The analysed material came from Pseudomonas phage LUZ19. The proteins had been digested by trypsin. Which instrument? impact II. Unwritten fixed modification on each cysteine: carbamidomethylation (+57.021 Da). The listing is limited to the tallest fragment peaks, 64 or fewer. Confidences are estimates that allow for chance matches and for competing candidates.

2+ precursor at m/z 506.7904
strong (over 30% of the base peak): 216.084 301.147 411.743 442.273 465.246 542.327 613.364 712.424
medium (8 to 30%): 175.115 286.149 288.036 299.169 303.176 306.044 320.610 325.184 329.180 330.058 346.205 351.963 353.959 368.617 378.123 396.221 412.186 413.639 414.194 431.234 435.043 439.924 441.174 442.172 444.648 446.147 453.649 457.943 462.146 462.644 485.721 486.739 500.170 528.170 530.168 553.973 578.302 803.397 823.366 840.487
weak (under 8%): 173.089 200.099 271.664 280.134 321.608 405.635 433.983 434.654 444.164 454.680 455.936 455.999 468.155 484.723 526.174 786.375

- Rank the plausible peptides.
  1. TAQVAPVQAK	99%

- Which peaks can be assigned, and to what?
  b2 (173.089); y5 2+ (271.664); int AQV (299.169); b3 (301.147); int PVQ (325.184); y3-NH3 (329.180); y3 (346.205); int QVAP (396.221); y5 (542.327); y6 (613.364); y7 (712.424); y8 (840.487)

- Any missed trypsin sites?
  No site was missed.

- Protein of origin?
  Major capsid protein (gp32, A9J7B7), residues 283 to 292.